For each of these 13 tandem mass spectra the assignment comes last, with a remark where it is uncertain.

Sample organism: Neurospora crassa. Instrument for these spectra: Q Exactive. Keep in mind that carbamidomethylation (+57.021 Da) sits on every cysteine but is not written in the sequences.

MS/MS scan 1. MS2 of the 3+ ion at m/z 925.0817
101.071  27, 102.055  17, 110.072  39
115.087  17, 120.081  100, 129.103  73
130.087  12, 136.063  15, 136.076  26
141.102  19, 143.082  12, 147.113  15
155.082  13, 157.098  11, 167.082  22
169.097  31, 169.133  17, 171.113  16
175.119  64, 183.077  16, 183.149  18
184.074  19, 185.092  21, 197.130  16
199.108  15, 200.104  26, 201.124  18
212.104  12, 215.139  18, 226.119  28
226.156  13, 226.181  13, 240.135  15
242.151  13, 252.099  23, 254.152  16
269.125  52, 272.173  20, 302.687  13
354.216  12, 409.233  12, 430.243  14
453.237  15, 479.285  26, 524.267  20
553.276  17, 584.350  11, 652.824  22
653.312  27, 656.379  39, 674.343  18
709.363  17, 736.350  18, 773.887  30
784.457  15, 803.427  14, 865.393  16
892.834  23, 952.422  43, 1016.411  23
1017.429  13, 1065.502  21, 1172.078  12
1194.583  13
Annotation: no ion series assigned
Likeliest peptide: no peptide assigned

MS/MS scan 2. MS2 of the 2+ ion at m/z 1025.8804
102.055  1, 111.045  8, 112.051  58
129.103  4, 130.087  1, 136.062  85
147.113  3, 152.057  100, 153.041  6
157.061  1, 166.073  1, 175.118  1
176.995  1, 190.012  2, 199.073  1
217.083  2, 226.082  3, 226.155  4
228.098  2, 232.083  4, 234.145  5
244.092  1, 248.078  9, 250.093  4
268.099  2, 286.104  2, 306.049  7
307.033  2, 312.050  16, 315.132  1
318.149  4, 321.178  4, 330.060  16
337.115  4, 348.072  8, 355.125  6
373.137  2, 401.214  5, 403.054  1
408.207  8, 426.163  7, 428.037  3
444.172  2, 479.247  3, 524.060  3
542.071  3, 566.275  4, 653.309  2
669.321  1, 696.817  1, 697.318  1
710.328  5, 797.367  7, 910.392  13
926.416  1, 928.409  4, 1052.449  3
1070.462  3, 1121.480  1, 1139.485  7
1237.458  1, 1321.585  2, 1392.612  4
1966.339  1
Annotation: no ion series assigned
Likeliest peptide: unknown

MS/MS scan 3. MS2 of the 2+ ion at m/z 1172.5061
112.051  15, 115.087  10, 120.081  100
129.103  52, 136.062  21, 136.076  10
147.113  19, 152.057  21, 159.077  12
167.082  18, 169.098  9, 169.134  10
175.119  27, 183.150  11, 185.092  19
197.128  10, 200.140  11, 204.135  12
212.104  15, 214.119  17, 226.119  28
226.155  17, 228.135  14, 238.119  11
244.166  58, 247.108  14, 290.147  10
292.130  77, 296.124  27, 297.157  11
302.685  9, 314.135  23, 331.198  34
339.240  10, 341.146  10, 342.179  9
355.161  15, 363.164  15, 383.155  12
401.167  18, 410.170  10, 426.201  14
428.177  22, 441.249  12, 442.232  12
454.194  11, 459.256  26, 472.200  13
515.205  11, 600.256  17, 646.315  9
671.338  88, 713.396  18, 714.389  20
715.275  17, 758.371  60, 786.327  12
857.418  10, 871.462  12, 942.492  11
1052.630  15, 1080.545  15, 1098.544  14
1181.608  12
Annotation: 147.113: y1, 244.166: y2, 331.198: y3, 459.256: y4, 671.338: y6, 758.371: y7, 871.462: y8, 942.492: y9, 292.130: b3, 363.164: b4, 129.103: y1-18, 226.155: y2-18, 441.249: y4-18, 442.232: y4-17, 1098.544: y11-98, 159.077: SA internal, 167.082: PS-18 internal, 169.098: AP internal, 185.092: PS internal, 296.124: PSE-18 internal, 314.135: PSE internal, 341.146: PDQ internal, 401.167: PSES internal, 428.177: SPDQ internal, 472.200: PSESA internal, 600.256: PSESAQ internal, 120.081: immonium F
Likeliest peptide: SGFAPSESAQDAS[Phospho]SALSPDQSPK
Assignment confidence: toss-up
Competing matches: SGFAPSESAQDASS[Phospho]ALSPDQSPK, toss-up
The doubt is over which residue is modified.

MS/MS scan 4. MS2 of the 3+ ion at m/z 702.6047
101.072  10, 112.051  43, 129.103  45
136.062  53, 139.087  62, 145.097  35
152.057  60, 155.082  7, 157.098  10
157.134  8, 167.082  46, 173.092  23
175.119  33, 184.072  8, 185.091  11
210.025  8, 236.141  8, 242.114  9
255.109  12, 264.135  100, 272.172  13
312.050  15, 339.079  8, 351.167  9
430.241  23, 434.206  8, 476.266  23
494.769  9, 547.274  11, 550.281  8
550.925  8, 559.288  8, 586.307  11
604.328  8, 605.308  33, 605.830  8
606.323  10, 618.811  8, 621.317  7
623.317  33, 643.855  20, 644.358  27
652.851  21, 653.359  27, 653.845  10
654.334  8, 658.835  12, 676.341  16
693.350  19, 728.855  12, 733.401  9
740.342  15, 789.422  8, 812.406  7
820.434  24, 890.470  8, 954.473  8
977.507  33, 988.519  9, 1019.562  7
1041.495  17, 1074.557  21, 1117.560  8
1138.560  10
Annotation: 175.119: y1, 476.266: y4, 605.308: y5, 733.401: y6, 820.434: y7, 173.092: b2, 988.519: y9-98, 494.769: y9-98(2+), 1117.560: y10-98, 559.288: y10-98(2+), 623.317: y12-98(2+), 658.835: y13-98(2+), 155.082: b2-18, 242.114: b3-98, 145.097: a2
Likeliest peptide: TAS[Phospho]NAS[Phospho]AGAES[Phospho]VSKEGMIR
Assignment confidence: very likely
Competing matches: T[Phospho]ASNAS[Phospho]AGAES[Phospho]VSKEGMIR, long shot
The doubt is over which residue is modified.

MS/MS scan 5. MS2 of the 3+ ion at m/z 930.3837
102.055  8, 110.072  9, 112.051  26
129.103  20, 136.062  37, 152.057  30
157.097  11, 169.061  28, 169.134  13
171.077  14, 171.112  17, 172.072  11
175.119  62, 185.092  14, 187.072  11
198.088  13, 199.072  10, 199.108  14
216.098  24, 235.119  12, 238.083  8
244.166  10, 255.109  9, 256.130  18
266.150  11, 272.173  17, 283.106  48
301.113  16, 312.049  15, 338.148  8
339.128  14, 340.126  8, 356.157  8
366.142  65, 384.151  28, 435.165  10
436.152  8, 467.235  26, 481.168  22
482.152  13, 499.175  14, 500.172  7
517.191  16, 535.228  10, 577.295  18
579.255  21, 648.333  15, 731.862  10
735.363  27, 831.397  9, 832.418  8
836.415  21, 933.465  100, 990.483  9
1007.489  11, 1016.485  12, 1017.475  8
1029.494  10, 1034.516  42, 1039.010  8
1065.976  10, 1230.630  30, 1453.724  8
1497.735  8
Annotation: no ion series assigned
Likeliest peptide: unknown

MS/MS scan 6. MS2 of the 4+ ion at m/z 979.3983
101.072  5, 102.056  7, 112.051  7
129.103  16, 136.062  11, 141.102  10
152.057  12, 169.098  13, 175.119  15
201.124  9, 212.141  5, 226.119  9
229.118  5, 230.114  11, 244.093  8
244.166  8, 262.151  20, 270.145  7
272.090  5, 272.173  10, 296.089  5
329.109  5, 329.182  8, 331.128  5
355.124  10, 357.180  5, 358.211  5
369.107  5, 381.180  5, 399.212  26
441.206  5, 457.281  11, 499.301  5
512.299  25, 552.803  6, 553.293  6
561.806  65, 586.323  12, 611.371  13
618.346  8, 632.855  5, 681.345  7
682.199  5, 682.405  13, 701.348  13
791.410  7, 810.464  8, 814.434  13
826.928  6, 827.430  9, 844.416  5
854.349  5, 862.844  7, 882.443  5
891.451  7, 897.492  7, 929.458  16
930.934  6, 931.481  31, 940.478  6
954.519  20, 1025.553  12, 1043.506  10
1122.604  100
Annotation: 175.119: y1, 262.151: y2, 399.212: y3, 512.299: y4, 611.371: y5, 682.405: y6, 810.464: y7, 897.492: y8, 954.519: y9, 1025.553: y10, 1122.604: y11, 561.806: y11(2+), 618.346: y12(2+), 791.410: y16(2+), 826.928: y17(2+), 891.451: y18(2+), 358.211: b3, 457.281: b4, 586.323: b5, 701.348: b6, 814.434: b7, 929.458: b8, 1043.506: b9, 552.803: y11-18(2+), 553.293: y11-17(2+), 882.443: y18-18(2+), 212.141: b2-18, 141.102: PA-28 internal, 169.098: PA internal, 201.124: SL internal, 226.119: PAG internal, 229.118: VE internal, 230.114: TQ internal, 244.093: AGD internal, 329.182: TQV internal, 331.128: AGDS internal, 357.180: QVE internal, 441.206: PAGSQ internal, 101.072: immonium Q, 102.056: immonium E, 827.430: y17(2+)+i
Likeliest peptide: KTQVEDLDNS[Phospho]S[Phospho]DDES[Phospho]DIEAGDSSLPAGSQAVIHSR via the M+2 peak
Assignment confidence: very likely
Competing matches: -

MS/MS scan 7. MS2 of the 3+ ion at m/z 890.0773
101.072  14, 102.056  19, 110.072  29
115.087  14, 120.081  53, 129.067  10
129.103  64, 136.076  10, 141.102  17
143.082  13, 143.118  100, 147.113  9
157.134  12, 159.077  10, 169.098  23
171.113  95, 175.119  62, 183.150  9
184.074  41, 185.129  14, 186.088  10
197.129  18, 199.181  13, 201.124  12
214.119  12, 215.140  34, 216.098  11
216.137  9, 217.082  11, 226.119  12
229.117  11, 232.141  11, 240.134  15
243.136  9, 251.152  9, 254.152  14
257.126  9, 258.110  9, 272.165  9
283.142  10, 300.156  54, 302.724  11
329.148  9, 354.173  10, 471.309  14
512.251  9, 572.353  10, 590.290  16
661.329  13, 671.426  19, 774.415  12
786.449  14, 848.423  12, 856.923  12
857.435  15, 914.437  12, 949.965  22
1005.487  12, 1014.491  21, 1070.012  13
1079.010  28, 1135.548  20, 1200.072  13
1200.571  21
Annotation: 175.119: y1, 471.309: y4, 572.353: y5, 671.426: y6, 786.449: y7, 171.113: b2, 300.156: b3, 949.965: y17-98(2+), 1014.491: y18-98(2+), 1079.010: y19-98(2+), 1135.548: y20-98(2+), 1200.072: y21-98(2+), 143.118: a2, 141.102: PA-28 internal, 169.098: PA internal, 201.124: VT internal, 215.140: EI-28 internal, 229.117: VE internal, 243.136: EI internal, 102.056: immonium E, 1200.571: y21-98(2+)+i
Likeliest peptide: AVEIEEADS[Phospho]EREEEGKDVTPAKR via the M+1 peak
Assignment confidence: near certain
Competing matches: -

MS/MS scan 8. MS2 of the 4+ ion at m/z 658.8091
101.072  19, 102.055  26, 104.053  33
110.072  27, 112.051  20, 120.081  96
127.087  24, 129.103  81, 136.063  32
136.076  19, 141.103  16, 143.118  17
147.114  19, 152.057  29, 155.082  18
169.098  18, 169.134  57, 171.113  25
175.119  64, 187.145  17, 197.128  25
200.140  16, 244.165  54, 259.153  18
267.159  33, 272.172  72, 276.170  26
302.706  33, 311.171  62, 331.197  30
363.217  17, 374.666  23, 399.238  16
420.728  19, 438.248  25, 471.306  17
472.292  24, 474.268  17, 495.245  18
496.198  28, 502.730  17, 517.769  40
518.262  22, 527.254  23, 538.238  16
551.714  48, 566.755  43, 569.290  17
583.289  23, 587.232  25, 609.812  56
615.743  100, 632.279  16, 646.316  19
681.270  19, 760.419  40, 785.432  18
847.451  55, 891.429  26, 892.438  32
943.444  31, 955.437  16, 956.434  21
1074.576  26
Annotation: no ion series assigned
Likeliest peptide: none found

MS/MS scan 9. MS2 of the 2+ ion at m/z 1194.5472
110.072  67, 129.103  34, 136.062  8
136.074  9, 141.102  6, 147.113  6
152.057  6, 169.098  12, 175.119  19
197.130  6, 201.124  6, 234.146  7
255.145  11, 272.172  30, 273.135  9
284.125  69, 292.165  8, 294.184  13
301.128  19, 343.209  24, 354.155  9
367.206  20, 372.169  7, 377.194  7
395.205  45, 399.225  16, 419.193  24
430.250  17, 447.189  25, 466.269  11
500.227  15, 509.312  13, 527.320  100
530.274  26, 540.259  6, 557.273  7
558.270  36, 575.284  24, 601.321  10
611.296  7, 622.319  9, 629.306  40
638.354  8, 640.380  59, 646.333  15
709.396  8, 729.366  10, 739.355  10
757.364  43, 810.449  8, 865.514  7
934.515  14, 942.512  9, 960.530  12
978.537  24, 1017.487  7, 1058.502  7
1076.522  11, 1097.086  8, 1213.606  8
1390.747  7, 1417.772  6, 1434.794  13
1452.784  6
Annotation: no ion series assigned
Likeliest peptide: not identified

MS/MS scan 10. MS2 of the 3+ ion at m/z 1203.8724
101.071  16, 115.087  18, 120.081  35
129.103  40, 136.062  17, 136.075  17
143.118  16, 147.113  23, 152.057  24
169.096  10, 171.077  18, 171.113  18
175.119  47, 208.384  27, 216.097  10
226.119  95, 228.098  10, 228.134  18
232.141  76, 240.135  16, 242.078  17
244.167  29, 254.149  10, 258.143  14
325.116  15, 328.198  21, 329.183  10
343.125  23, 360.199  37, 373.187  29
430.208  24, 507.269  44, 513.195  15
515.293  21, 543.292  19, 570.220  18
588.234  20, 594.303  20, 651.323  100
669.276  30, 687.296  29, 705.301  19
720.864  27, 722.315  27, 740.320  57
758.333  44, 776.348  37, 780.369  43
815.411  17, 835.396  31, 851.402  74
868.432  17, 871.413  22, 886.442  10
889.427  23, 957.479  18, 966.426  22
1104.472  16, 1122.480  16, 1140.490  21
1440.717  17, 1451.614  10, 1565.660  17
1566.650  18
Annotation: no ion series assigned
Likeliest peptide: no confident match

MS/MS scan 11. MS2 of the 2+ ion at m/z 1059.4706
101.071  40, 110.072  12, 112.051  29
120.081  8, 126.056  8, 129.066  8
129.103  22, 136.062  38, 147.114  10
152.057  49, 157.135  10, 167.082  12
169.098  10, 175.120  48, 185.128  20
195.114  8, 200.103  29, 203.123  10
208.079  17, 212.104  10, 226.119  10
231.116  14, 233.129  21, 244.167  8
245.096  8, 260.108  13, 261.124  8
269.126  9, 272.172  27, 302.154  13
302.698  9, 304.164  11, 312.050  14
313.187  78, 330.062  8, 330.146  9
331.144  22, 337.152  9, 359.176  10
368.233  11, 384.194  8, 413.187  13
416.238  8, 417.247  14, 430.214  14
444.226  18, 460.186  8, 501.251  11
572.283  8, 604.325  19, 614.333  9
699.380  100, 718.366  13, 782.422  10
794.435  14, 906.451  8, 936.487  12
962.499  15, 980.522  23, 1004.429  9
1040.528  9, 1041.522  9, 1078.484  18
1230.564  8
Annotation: 175.120: y1, 304.164: y2, 417.247: y3, 699.380: y6, 1078.484: y9, 185.128: b2, 313.187: b3, 444.226: b4, 614.333: b6, 782.422: y7-98, 980.522: y9-98, 157.135: a2, 416.238: a4, 302.154: MVA internal, 331.144: AQM internal, 359.176: QMV internal, 430.214: AQMV internal, 101.071: immonium Q
Likeliest peptide: IAQMVAAS[Phospho]STPTT[Phospho]PNALER
Assignment confidence: toss-up
Competing matches: IAQMVAASST[Phospho]PTT[Phospho]PNALER, long shot; IAQMVAASS[Phospho]TPTT[Phospho]PNALER, long shot
The doubt is over which residue is modified.

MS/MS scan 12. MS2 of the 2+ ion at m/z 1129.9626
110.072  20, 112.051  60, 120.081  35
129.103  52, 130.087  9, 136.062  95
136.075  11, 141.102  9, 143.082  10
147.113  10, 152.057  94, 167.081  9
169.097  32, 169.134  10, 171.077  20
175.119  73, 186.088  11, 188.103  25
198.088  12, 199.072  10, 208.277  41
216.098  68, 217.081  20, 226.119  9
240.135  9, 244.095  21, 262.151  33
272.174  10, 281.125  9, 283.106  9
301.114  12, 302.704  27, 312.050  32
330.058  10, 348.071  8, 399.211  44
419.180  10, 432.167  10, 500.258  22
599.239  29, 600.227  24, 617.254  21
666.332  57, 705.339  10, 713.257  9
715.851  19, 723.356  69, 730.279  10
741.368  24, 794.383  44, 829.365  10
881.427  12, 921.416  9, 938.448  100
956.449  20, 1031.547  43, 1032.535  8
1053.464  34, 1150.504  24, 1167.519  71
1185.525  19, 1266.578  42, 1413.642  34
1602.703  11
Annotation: 175.119: y1, 262.151: y2, 399.211: y3, 500.258: y4, 216.098: b2, 617.254: b6, 666.332: y6-98, 723.356: y7-98, 881.427: y9-98, 938.448: y10-98, 1053.464: y11-98, 1167.519: y12-98, 1266.578: y13-98, 1413.642: y14-98, 198.088: b2-18, 199.072: b2-17, 599.239: b6-18, 600.227: b6-17, 730.279: b7-18, 188.103: a2, 186.088: QG internal, 217.081: TD internal, 226.119: AGP internal, 244.095: DQ internal, 301.114: DQG internal, 110.072: immonium H, 120.081: immonium F
Likeliest peptide: NTTDQGMFVNDGSAGPS[Phospho]THSR
Assignment confidence: very likely
Competing matches: -

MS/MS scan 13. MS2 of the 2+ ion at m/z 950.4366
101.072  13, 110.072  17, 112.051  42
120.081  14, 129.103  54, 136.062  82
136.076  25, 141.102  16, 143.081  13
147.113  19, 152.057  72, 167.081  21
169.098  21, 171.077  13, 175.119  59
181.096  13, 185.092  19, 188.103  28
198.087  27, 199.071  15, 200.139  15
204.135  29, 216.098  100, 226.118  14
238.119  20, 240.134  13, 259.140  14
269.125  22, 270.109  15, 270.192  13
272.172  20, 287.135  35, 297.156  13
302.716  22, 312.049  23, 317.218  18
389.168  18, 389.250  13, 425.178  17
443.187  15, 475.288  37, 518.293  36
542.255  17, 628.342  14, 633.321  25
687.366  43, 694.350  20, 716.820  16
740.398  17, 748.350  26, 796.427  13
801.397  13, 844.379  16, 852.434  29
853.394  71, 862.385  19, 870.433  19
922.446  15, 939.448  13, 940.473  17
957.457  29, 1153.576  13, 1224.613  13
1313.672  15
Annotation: 147.113: y1, 204.135: y2, 317.218: y3, 475.288: y5, 687.366: y7, 216.098: b2, 287.135: b3, 129.103: y1-18, 870.433: y9-98, 957.457: y10-98, 198.087: b2-18, 199.071: b2-17, 269.125: b3-18, 270.109: b3-17, 443.187: b5-18, 542.255: b6-18, 188.103: a2, 259.140: a3
Likeliest peptide: NTASSVATLSS[Phospho]NPDGTLGK
Assignment confidence: toss-up
Competing matches: NTASSVATLS[Phospho]SNPDGTLGK, long shot; NTASSVAT[Phospho]LSSNPDGTLGK, long shot; NTASS[Phospho]VATLSSNPDGTLGK, long shot
The doubt is over which residue is modified.